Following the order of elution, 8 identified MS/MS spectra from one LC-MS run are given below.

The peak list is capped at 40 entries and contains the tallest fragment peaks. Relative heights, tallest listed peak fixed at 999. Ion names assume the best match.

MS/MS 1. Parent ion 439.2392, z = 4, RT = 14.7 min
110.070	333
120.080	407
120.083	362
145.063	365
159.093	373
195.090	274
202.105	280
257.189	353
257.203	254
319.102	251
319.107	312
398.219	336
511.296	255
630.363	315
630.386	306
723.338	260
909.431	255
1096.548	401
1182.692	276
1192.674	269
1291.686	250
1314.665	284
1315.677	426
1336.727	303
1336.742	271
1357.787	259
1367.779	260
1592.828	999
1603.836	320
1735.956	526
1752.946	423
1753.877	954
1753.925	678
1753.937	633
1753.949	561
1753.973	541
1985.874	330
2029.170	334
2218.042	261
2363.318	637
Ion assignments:
y(10) 1096.548
b(2) +SG 145.063
b(4) +PR 398.219
b(5) +I 511.296
b(12) 1336.727
y(7)-NH3 723.338
y(8)-NH3 909.431
y(14)-NH3 1592.828
b(15)-NH3 1603.836
parent 1753.925
immonium H 110.070
immonium F 120.080
immonium W 159.093
Potential peptides:
  SGPRIFAVWKGHVGQD, 90%
Mods: none
Species: Homo sapiens

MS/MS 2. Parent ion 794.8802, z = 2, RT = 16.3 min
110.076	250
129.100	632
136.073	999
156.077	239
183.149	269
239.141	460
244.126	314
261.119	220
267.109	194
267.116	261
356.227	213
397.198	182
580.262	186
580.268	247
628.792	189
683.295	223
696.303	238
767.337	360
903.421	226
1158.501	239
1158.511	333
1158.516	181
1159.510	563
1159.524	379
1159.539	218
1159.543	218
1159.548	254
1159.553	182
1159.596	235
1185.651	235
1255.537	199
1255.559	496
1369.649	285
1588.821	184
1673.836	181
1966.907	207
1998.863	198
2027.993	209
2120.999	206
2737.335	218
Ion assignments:
b(6) 696.303
b(7) +A 767.337
b(10) +YID 1158.516
b(11) +P 1255.559
immonium Y 136.073
Potential peptides:
  RHGSEEAYIDPIAM, 90%
Mods: none
Species: Homo sapiens

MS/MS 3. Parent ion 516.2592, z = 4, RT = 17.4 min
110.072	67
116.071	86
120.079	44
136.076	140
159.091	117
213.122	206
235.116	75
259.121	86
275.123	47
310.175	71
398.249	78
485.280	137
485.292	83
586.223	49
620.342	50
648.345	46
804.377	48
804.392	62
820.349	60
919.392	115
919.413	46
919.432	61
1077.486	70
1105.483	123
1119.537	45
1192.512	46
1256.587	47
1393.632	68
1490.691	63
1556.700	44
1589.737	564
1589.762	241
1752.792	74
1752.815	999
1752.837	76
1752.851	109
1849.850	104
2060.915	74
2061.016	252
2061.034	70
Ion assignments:
y(1) +P 116.071
y(2) +P 213.122
y(3) +P 310.175
b(7) 804.377
b(8) +D 919.413
b(9) +W 1105.483
b(10) +S 1192.512
b(13) +QIR 1589.762
b(14) +Y 1752.815
b(15) +P 1849.850
a(9) 1077.486
int. PH 235.116
int. HH 275.123
int. QIR 398.249
int. SQIR 485.280
immonium H 110.072
immonium F 120.079
immonium Y 136.076
immonium W 159.091
Potential peptides:
  VPHHGFEDWSQIRYPPP, 99%
Mods: none
Species: Homo sapiens

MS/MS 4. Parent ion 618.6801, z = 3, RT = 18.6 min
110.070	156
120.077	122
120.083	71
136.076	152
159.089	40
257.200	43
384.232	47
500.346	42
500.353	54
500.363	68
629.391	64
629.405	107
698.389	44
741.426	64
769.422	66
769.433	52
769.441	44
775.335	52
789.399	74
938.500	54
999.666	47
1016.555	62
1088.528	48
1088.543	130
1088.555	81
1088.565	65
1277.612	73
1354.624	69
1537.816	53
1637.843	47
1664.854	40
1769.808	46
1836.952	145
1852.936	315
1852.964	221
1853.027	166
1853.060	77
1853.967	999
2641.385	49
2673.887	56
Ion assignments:
y(4) 500.353
y(5) +E 629.405
y(8) +GDH 938.500
b(6) 698.389
b(7) +A 769.422
b(10) +FGD 1088.543
b(12) +HE 1354.624
y(13)-NH3 1537.816
a(7) 741.426
parent 1853.967
immonium H 110.070
immonium F 120.083
Potential peptides:
  ALDRELAFGDHELVIR, 90%
Mods: none
Species: Homo sapiens

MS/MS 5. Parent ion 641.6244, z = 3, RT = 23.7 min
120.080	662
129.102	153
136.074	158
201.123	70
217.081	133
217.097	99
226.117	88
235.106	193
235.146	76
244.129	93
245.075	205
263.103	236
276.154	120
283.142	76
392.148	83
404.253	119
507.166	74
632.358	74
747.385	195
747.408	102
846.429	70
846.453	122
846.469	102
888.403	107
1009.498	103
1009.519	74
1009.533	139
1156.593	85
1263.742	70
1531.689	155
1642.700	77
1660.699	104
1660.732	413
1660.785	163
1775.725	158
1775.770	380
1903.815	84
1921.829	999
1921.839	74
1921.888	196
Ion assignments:
y(2) +KE 276.154
y(3) +K 404.253
y(5) +LD 632.358
y(6) +D 747.385
y(7) +V 846.453
y(8) +Y 1009.519
y(9) +F 1156.593
y(12) +DEM 1531.689
y(13) +E 1660.732
b(2) +FD 263.103
b(3) +E 392.148
b(4) +D 507.166
b(14) 1775.770
b(14)^2 888.403
y(13)-H2O 1642.700
a(2) 235.106
int. DE-CO 217.081
int. DK 244.129
int. DE 245.075
immonium F 120.080
immonium Y 136.074
Potential peptides:
  FDEDEMFYVDLDKKE, 99%
Mods: none
Species: Homo sapiens

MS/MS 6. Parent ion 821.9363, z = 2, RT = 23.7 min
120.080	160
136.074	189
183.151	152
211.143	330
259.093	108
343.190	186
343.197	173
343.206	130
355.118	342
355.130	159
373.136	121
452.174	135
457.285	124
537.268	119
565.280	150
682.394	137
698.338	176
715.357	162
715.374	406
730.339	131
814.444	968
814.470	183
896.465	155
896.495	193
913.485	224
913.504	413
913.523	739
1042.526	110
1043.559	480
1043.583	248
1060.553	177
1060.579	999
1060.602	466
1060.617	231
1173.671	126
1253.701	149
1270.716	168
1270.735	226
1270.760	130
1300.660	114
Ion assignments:
y(3) +PLN 343.197
y(6) +SRE 715.374
y(7) +V 814.444
y(8) +V 913.504
y(9) +F 1060.579
y(10) +I 1173.671
y(11) +P 1270.716
b(2) +EE 259.093
b(3) +N 373.136
b(6) +PIF 730.339
b(11) 1300.660
y(8)-NH3 896.495
y(9)-NH3 1043.559
y(11)-NH3 1253.701
b(3)-H2O 355.130
b(4)-H2O 452.174
int. PI-CO 183.151
int. PI 211.143
int. VSR 343.206
int. PIFV 457.285
immonium F 120.080
Potential peptides:
  EENPIFVVSREPLN, 99%
Mods: none
Species: Homo sapiens

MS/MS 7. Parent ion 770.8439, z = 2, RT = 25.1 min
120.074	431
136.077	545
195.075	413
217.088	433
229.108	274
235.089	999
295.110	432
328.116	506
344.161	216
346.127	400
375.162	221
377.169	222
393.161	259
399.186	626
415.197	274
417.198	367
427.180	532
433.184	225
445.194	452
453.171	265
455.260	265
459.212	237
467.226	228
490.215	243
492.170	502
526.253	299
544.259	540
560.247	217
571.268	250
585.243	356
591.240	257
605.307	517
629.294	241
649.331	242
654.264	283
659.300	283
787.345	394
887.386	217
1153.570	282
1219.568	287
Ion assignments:
y(2) +SE 235.089
y(4) +AS 393.161
b(3) +ETD 346.127
b(4) +V 445.194
b(5) +V 544.259
b(11) 1219.568
y(2)-H2O 217.088
y(4)-H2O 375.162
b(3)-H2O 328.116
b(4)-H2O 427.180
b(5)-H2O 526.253
b(7)-H2O 787.345
a(4) 417.198
int. NFDD 492.170
Potential peptides:
  ETDVVNFDDIASSE, 90%
Mods: none
Species: Homo sapiens

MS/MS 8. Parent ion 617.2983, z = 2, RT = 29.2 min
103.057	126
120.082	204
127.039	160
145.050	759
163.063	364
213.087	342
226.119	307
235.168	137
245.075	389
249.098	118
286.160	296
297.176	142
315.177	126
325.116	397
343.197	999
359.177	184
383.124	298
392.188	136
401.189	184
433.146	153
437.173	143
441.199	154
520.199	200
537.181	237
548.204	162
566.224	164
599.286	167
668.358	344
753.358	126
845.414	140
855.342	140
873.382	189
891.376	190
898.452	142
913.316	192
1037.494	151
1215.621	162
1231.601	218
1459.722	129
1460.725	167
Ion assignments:
y(4) 343.197
y(7) +PDI 668.358
b(2) +DE 245.075
b(5) +SSF 566.224
b(8) +PDI 891.376
b(5)-H2O 548.204
b(8)-H2O 873.382
int. PGA 226.119
immonium F 120.082
Potential peptides:
  DESSFPDIPGAV, 90%
Mods: none
Species: Homo sapiens

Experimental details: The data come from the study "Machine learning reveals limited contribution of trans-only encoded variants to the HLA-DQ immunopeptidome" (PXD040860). Sample organism: Homo sapiens. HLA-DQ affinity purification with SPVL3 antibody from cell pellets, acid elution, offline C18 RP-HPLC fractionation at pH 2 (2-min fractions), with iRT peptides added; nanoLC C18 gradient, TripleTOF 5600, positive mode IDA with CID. Conditions of this sample: run type: fraction series; strain: IHW09061; material: HLA-homozygous B lymphoblastoid cells; medium: RPMI with 15% fetal bovine serum and sodium pyruvate; extract: HLA-DQ-bound peptides (SPVL3 antibody affinity eluate); fraction: RP-HPLC fraction 22. The experiment did not involve protease digestion of the sample. Measured on TripleTOF 5600.